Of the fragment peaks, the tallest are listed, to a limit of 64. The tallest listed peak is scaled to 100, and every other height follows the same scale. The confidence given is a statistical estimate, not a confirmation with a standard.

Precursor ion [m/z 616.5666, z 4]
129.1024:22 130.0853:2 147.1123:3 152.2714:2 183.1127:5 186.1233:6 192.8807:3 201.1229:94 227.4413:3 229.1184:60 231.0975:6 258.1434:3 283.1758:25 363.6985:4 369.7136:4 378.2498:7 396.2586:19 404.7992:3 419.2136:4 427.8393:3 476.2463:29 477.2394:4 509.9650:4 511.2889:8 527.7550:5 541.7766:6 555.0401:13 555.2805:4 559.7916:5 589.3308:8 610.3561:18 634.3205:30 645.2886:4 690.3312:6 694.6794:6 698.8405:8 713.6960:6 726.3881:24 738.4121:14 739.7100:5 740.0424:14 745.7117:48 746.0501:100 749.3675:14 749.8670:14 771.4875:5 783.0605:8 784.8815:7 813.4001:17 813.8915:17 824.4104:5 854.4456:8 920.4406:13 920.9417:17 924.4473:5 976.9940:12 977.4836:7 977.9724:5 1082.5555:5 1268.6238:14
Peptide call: VEPGKLDVGATEGQDLQHISNQK
Confidence in the match: firm
Share of listed intensity explained: 78%; Protein match: Aspartate-rich protein 1 (DRICH1, Q6PGQ1); Residues: 44-66; Organism: Homo sapiens; Observed mass: 2462.237 Da; Order taken from the database: V1-E2, P3-K5, D7-V8, G13-Q14, D15-L16, S20-Q22
Annotated peaks: 147.11: y1 | 476.25: y4 | 589.33: y5 | 726.39: y6 | 363.70: y6 2+ | 854.45: y7 | 1082.56: y9 | 541.78: y9 2+ | 634.32: y11 2+ | 698.84: y12 2+ | 749.37: y13 2+ | 784.88: y14 2+ | 813.40: y15 2+ | 920.44: y17 2+ | 976.99: y18 2+ | 745.71: y21 3+ | 229.12: b2 | 511.29: b5 | 129.10: y1-H2O | 130.09: y1-NH3 | 258.14: y2-NH3 | 419.21: y7-NH3 2+ | 690.33: y12-NH3 2+ | 201.12: a2 | 186.12: internal GK | 231.10: internal TE | 283.18: internal PGK | 396.26: internal PGKL | 610.36: internal PGKLDV | 746.05: y21 3+ isotope | 749.87: y13 2+ isotope | 920.94: y17 2+ isotope

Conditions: The biological source of the sample is Homo sapiens. Fragmentation used: HCD.